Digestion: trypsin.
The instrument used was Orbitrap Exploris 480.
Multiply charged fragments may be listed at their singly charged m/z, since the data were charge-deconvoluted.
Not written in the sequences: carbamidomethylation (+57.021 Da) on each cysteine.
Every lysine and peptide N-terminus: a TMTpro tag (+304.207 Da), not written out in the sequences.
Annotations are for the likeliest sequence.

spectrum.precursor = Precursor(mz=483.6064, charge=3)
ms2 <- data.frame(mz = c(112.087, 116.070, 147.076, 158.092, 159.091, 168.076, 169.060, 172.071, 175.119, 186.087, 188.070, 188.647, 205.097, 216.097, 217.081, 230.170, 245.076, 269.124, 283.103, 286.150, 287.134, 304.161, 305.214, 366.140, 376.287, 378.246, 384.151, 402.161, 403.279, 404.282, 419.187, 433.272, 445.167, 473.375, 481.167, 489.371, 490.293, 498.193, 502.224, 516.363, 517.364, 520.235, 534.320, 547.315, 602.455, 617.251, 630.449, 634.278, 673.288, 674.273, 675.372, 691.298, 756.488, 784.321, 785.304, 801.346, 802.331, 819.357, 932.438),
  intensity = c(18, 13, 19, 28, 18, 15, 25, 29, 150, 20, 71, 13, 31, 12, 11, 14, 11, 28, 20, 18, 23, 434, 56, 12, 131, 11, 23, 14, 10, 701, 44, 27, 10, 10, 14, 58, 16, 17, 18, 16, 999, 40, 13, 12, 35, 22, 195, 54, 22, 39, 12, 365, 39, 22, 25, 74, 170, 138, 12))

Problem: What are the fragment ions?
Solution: immonium R-NH3 = 112.087, y1-NH3 = 158.092, int(GN) = 172.071, y1 = 175.119, int(QG) = 186.087, int(NT) = 216.097, int(TD) = 217.081, int(DE) = 245.076, y2-H2O = 286.150, y2-NH3 = 287.134, y2 = 304.161, cleaved tag = 305.214, a1 = 376.287, y3-NH3 = 402.161, b1 = 404.282, y3 = 419.187, a2 = 489.371, y4-H2O = 502.224, b2 = 517.364, y4 = 520.235, a3 = 602.455, y5-NH3 = 617.251, b3 = 630.449, y5 = 634.278, y6-H2O = 673.288, y6-NH3 = 674.273, y6 = 691.298, y7-H2O = 801.346, y7-NH3 = 802.331, y7 = 819.357, y8 = 932.438

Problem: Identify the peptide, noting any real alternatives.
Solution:
* VLIQGNTDER, probability 99%

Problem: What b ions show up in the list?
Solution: b1, b2 and b3.

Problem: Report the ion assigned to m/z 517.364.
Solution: That peak, m/z 517.364, is b2: the first 2 residues (VL), charge 1+.

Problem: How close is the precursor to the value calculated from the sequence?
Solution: theoretical_mz=483.6058; error=+1.3 ppm.

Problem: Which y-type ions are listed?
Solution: y1, y2, y3, y4, y5, y6, y7 and y8.